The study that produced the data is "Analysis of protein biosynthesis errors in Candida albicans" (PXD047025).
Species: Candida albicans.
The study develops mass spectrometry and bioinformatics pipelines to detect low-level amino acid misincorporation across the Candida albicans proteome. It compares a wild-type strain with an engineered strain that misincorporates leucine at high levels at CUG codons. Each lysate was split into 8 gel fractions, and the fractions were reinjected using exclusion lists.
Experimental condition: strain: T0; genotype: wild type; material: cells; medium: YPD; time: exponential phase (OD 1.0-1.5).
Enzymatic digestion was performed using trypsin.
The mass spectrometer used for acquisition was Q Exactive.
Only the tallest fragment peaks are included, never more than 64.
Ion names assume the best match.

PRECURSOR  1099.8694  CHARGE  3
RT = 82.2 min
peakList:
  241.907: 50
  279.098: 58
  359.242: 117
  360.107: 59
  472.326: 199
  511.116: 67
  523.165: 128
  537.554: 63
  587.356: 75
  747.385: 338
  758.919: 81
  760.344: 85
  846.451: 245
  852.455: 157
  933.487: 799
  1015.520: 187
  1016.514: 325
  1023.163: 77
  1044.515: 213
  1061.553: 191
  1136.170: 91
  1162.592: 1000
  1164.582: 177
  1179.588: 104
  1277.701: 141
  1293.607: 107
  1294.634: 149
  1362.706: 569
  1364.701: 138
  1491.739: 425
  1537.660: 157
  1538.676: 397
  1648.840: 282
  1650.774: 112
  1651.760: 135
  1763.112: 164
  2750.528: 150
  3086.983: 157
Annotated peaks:
- 279.098: int YD
- 359.242: y3
- 360.107: int DED
- 472.326: y4
- 523.165: int YDED
- 587.356: y5
- 747.385: y6
- 760.344: b13-H2O^2
- 846.451: y7
- 852.455: b8
- 933.487: y8
- 1015.520: b9
- 1044.515: y9-NH3
- 1061.553: y9
- 1162.592: y10
- 1293.607: b11
- 1362.706: y12
- 1491.739: y13
- 1537.660: b13
- 1650.774: b14
Top candidate: VSSLTHNLYYDEDIGVESLTQSVC(cam)DLALR, 99%
Modifications: carbamidomethylation on C24
Calculated monoisotopic mass: 3296.5871 Da
Mass error: -0.2 ppm
Intensity explained: 66%
Bond coverage: 15 of 28
From protein: Proteasome subunit alpha type (PUP2, Q59PZ1)
Position in protein: 94-122
Precursor neutral mass: 3296.586 Da
Residues the ladder does not order: V1-L8, Y10-D11, E12-D13, G15-V16, S18-L19, A27-R29